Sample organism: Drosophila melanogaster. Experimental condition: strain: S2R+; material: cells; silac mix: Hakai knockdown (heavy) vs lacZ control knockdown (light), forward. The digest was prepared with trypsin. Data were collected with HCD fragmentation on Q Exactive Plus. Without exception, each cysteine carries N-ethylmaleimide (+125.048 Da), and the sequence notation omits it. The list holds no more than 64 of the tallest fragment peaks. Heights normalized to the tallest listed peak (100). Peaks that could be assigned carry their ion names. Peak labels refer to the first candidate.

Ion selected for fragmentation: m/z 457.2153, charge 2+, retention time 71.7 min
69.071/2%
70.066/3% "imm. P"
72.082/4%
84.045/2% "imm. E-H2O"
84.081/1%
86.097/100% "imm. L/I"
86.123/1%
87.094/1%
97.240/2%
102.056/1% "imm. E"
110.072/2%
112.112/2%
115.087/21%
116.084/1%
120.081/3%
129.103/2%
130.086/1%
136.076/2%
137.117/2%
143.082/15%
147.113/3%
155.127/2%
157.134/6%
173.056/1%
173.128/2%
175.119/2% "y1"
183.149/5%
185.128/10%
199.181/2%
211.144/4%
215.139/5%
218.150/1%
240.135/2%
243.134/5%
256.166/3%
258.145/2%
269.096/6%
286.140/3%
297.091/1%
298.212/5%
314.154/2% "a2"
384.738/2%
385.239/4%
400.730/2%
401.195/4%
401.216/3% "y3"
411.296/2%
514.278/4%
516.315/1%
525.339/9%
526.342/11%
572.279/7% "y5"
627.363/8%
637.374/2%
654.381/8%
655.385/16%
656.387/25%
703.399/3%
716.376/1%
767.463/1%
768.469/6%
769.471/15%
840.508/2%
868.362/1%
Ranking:
  CLGNPER (more likely than not, 75%)
  none of these (less likely, 25%)
Measured neutral mass: 912.416 Da